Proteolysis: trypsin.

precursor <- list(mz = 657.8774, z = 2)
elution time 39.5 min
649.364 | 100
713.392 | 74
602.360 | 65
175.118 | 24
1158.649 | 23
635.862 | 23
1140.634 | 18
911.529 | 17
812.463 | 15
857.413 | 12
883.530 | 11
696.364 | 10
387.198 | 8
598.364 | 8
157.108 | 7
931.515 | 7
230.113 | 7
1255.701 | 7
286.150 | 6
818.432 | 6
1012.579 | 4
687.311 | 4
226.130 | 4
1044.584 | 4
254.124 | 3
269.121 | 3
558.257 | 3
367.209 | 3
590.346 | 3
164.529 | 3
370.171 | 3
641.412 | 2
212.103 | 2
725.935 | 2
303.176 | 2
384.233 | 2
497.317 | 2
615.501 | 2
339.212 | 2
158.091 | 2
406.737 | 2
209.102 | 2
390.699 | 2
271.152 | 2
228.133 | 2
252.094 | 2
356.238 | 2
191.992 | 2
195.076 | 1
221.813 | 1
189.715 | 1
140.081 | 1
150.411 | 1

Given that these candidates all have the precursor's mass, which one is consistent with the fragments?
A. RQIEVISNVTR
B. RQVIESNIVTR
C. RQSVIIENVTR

Option B. The counts of b and y ions that match are 3 for A, 9 for B and 3 for C.

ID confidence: 95%
Labelled peaks:
649.364,prec-17(2+)
713.392,b6
602.360,y5
175.118,y1
1158.649,y10
1140.634,b10
696.364,b6-17
157.108,y1-18
931.515,y8
818.432,y7
1012.579,y9-18
367.209,b3-17
384.233,b3
497.317,b4
158.091,y1-17
228.133,int(QV)
356.238,a3